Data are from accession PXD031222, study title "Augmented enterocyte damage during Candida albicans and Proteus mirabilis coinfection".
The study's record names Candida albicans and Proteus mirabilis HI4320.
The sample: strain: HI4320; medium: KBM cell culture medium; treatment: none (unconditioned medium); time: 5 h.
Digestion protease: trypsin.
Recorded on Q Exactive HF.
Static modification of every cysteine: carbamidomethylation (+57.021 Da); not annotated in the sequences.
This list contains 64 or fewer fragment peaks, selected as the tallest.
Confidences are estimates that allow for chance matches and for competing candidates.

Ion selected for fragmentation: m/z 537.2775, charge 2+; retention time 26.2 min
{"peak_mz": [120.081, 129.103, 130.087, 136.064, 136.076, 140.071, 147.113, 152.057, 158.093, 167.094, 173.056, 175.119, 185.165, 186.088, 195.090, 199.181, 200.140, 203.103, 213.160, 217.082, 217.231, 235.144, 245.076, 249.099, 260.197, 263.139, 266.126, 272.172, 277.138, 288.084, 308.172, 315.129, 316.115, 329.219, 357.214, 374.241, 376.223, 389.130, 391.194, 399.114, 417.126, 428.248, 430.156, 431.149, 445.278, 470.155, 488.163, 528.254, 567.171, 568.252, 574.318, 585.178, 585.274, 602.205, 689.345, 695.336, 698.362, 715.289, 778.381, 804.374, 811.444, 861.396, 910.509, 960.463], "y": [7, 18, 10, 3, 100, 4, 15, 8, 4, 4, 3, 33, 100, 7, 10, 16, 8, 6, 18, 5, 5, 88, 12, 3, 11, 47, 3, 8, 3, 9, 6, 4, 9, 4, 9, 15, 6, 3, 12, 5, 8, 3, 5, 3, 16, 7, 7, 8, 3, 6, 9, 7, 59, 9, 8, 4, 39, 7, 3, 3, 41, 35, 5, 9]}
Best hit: IVGDDEANIK
P(correct): 0.99
PTMs: none; Elemental formula: C45H76N12O18; Calculated mass: 1072.5401 Da; Precursor error: +0.4 ppm; Intensity explained: 33%; Bonds covered: 9 of 9; Protein match: Transcription elongation factor GreA (greA, B4F2B0); Location: 107-116; Stretches of unproven order: none
Interpreted peaks:
  129.10 y1-H2O+
  130.09 y1-NH3+
  147.11 y1+
  185.17 a2+
  213.16 b2+
  260.20 y2+
  288.08 GDD internal
  315.13 EAN internal
  316.12 DEA internal
  357.21 y3-NH3+
  374.24 y3+
  417.13 GDDE internal
  428.25 y4-NH3+
  430.16 DEAN internal
  445.28 y4+
  574.32 y5+
  689.35 y6+
  804.37 y7+
  861.40 y8+
  960.46 y9+
Probable second peptide in the scan: YVIIGHSER/2 at m/z 537.29, with y1+ 175.12, b2+ 263.14, b3+ 376.22, y3+ 391.19, y4+ 528.25, y5+ 585.27, y6+ 698.36, y7+ 811.44, y8+ 910.51